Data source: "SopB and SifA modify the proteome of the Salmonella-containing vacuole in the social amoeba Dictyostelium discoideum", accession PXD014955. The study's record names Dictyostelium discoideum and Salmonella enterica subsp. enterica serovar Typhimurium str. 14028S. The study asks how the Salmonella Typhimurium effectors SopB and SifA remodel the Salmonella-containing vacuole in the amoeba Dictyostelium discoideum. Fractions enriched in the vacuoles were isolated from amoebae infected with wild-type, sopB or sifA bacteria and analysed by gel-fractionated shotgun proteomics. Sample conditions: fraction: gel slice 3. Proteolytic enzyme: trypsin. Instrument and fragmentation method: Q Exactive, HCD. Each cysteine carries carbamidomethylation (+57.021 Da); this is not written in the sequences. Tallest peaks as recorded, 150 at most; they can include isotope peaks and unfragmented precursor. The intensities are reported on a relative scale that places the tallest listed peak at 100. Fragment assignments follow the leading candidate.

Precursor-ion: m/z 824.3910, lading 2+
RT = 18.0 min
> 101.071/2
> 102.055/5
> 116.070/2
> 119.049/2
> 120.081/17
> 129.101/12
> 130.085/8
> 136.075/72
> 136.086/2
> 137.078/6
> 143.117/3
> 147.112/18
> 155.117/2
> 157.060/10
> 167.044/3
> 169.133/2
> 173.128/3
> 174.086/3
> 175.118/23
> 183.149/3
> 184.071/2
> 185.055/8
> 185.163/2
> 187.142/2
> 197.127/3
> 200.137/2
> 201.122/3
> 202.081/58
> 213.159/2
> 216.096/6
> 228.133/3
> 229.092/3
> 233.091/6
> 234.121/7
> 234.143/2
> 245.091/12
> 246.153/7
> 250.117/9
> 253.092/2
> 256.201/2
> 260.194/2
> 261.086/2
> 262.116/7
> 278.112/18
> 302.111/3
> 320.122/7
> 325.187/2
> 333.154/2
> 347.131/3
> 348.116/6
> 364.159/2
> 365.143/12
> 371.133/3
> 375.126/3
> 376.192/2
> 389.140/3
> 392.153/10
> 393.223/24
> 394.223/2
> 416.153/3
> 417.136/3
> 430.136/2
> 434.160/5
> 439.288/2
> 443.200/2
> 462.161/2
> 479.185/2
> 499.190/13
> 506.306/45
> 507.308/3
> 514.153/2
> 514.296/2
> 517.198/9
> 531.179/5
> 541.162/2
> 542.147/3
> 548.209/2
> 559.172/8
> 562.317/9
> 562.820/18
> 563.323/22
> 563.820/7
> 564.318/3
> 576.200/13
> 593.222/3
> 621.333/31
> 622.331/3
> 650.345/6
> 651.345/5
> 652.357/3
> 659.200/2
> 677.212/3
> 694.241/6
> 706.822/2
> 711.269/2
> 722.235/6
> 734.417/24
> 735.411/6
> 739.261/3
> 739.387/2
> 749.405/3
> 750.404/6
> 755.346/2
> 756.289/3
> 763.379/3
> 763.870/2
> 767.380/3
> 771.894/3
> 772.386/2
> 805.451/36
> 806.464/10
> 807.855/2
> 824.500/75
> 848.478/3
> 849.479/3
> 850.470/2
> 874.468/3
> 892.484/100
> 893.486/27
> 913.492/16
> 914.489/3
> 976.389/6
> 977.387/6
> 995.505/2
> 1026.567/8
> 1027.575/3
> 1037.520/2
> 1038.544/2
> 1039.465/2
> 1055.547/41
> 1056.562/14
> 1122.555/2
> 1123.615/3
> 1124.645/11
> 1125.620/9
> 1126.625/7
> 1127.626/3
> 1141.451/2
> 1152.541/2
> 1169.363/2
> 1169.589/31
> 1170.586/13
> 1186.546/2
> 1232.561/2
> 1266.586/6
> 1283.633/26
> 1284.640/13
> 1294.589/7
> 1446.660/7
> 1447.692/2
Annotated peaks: 175.118 is y1 +R; 246.153 is y2 +A; 393.223 is y3 +F; 506.306 is y4 +I; 621.333 is y5 +D; 734.417 is y6 +L; 805.451 is y7 +A; 892.484 is y8 +S; 1055.547 is y9 +Y; 1169.589 is y10 +N; 1283.633 is y11 +N; 202.081 is b2 +SN; 365.143 is b3 +Y; 479.185 is b4 +N; 593.222 is b5 +N; 756.289 is b6 +Y; 376.192 is y3-NH3; 874.468 is y8-H2O; 184.071 is b2-H2O; 185.055 is b2-NH3; 347.131 is b3-H2O; 348.116 is b3-NH3; 462.161 is b4-NH3; 576.200 is b5-NH3; 739.261 is b6-NH3; 174.086 is a2; 229.092 is int NN; 250.117 is int NY-CO; 278.112 is int NY; 392.153 is int NYN; 120.081 is F immonium; 136.075 is Y immonium; 137.078 is Y immonium isotope; 394.223 is y3 isotope; 507.308 is y4 isotope; 622.331 is y5 isotope; 893.486 is y8 isotope; 1170.586 is y10 isotope; 1284.640 is y11 isotope
Candidate: SNYNNYSALDIFAR
Confidence in the match: near certain, 99%
Modified residues: none
Elemental formula: C73H106N20O24
Mass error: -0.9 ppm
Backbone bonds with an ion: 12 of 13
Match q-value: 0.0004
Species: Dictyostelium discoideum
Measured neutral mass: 1646.767 Da
Order not shown by the fragments: S1-N2